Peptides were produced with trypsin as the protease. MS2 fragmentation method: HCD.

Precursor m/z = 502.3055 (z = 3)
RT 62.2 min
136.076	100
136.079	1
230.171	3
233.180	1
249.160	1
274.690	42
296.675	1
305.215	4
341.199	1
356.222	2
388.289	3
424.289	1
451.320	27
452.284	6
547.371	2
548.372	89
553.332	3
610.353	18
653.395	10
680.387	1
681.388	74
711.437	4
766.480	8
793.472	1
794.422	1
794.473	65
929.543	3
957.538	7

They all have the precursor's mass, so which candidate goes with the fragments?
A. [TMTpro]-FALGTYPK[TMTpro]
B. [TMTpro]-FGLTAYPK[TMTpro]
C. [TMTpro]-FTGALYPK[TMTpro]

Answer: C
Series b and y, matched ions: 8 for A, 8 for B and 11 for C.

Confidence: 99%
Interpreted peaks: y1 = 451.320; y2 = 548.372; y2²⁺ = 274.690; y3 = 711.437; y3²⁺ = 356.222; b1 = 452.284; b2 = 553.332; b3 = 610.353; b4 = 681.388; b5 = 794.473; b6 = 957.538; a1 = 424.289; a4 = 653.395; a5 = 766.480; a6 = 929.543; imm(Y) = 136.076; tag ion = 305.215